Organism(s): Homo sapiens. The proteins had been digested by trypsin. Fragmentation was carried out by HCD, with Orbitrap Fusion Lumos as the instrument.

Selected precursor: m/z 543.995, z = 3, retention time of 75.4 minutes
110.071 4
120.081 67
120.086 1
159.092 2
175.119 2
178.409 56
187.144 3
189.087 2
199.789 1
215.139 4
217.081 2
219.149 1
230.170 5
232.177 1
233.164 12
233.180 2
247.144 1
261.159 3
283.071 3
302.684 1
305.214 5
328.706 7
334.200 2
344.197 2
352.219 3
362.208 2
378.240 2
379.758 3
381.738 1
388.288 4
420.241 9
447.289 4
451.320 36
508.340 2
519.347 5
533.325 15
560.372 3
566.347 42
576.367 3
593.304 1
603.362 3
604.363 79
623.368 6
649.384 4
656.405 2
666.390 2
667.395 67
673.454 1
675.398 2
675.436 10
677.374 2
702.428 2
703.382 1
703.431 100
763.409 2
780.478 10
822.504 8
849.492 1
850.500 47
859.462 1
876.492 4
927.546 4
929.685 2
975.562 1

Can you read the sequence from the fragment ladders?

The precursor m/z of 543.995 at charge 3+ translates to a neutral mass of 1628.963 Da.

y fragments, read from the C-terminus, starting with one water and one proton (19.018):
y1 451.320: +432.302 = K(+304.21)
y2 566.347: +115.027 = D
y3 667.395: +101.048 = T
y4 780.478: +113.083 = L/I
y5 927.546: +147.068 = F
Remaining mass between the last y ion and MH+: 702.42 = an unresolved gap

Stepping through the b ions from the N-terminus, beginning from a proton (1.007):
b1 420.241: +419.234 = D with the terminal +304.21
b2 533.325: +113.084 = L/I
b3 604.363: +71.038 = A
b4 703.431: +99.068 = V
b5 850.500: +147.069 = F

The matched peptide reads [TMTpro]-DIAVFITDK[TMTpro] and has a calculated mass of 1628.963 Da. The mass differences alone cannot distinguish L from I.

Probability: 99%
Annotated peaks: [(451.32, "y1"), (566.35, "y2"), (667.40, "y3"), (334.20, "y3++"), (780.48, "y4"), (927.55, "y5"), (420.24, "b1"), (533.33, "b2"), (604.36, "b3"), (703.43, "b4"), (850.50, "b5"), (649.38, "y3-H2O"), (381.74, "y4-H2O++"), (576.37, "a3"), (675.44, "a4"), (822.50, "a5"), (187.14, "internal IT-CO"), (189.09, "internal TD-CO"), (215.14, "internal IT"), (217.08, "internal TD"), (219.15, "internal VF-CO"), (233.16, "internal FI-CO"), (247.14, "internal VF"), (261.16, "internal FI"), (344.20, "internal FIT-H2O"), (362.21, "internal FIT"), (120.08, "F immonium"), (305.21, "tag ion")]